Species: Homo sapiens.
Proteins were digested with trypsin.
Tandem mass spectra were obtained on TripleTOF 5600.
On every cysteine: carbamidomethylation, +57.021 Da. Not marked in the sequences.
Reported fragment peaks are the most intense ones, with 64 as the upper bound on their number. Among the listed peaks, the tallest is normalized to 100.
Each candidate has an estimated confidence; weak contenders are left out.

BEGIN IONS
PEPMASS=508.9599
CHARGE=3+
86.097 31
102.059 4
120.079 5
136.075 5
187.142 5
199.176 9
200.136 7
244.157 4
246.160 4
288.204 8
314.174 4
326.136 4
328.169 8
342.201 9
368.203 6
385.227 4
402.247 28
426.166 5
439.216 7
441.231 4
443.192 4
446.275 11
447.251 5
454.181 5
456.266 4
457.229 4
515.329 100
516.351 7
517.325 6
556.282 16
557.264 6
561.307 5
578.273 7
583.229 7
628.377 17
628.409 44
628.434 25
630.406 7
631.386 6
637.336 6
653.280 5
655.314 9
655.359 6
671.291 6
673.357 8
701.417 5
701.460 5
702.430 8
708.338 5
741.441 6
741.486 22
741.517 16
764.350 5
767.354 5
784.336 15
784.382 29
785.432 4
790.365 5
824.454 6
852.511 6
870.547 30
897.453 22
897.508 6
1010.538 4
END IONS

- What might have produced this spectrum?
    LAQQDVEILLNLR (0.99)

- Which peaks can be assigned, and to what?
  515.329 y4
628.409 y5
86.097 imm(L/I)
870.547 y7
784.382 b7
402.247 y3
741.486 y6
897.453 b8
556.282 b5
342.201 VEI internal
288.204 y2
637.336 b6-H2O
767.354 b7-NH3
385.227 y3-NH3
457.229 DVEI internal
1010.538 b9

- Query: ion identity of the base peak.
  The peak at m/z 515.329 is assigned to y4, which represents the last 4 residues (LNLR), charge 1+.

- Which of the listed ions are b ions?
  b5, b7, b8 and b9.